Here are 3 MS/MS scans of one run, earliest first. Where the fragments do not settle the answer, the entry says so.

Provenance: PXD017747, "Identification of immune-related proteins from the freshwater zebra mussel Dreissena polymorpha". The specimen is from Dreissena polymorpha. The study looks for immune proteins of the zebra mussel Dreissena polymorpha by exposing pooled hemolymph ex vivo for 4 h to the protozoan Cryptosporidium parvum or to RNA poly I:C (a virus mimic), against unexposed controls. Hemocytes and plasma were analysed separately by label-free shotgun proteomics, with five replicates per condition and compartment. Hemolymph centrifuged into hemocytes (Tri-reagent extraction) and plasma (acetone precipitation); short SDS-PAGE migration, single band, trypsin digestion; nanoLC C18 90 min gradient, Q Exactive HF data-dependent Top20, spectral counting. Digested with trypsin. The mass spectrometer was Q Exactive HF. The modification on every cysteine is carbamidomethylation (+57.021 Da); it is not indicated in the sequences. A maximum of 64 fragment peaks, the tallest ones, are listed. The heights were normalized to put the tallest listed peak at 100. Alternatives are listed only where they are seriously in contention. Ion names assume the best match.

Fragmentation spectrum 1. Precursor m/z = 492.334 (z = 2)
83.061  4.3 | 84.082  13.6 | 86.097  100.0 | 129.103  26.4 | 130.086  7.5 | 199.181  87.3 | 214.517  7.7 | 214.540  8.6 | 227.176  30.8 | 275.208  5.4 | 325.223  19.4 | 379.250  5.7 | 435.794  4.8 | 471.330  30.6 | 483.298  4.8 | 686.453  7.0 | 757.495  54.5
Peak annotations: 275.208 y2 +KK, 471.330 y4 +PV, 686.453 y6 +SK, 757.495 y7 +A, 379.250 y7^2, 435.794 y8^2 +I, 227.176 b2 +LI, 129.103 y1-H2O, 130.086 y1-NH3, 199.181 a2, 325.223 internal KPV, 84.082 immonium K-NH3, 86.097 immonium L/I
Proposed peptides:
#1 LIASKPVKK 90%
Theoretical neutral mass: 982.6539 Da
Observed mass: 982.653 Da

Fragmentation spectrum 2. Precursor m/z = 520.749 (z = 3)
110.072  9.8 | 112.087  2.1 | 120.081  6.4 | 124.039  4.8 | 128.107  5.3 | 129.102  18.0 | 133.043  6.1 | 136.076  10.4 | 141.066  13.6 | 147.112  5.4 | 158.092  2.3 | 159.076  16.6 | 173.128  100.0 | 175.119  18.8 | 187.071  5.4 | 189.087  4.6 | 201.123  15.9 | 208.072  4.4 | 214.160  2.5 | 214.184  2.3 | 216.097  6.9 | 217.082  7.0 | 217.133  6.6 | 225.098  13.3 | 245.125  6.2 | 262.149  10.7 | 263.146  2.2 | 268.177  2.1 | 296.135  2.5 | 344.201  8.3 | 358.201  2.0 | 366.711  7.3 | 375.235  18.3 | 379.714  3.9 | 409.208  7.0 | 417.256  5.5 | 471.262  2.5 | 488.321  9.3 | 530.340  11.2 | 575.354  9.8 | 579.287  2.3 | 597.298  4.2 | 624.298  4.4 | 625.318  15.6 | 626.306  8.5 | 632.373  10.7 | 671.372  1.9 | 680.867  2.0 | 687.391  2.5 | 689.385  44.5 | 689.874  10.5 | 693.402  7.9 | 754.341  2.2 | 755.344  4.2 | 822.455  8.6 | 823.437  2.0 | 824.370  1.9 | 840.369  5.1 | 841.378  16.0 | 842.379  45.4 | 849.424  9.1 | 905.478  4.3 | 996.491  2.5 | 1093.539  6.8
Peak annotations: no ion series assigned
Proposed peptides: not identified
Observed mass: 1559.225 Da

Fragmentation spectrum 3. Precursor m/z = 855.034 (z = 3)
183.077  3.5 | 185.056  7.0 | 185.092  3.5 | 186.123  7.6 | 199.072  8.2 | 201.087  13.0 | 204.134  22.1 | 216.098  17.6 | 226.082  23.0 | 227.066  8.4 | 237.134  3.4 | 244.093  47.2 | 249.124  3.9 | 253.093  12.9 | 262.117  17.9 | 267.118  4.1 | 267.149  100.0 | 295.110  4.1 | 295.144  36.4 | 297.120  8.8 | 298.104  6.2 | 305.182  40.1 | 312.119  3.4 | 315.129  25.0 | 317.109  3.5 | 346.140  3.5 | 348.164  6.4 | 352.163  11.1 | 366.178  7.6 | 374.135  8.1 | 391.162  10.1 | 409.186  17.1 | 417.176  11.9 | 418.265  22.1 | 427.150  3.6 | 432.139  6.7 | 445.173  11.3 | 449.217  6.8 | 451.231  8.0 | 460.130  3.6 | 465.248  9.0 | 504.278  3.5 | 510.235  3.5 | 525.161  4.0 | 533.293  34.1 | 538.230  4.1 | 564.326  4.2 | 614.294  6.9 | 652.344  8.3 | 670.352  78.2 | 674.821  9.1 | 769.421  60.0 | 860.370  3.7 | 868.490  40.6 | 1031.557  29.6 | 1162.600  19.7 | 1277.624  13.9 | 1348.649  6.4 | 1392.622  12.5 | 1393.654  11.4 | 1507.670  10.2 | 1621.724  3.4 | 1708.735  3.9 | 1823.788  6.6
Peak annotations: no ion series assigned
Proposed peptides: unassigned
Observed mass: 2562.080 Da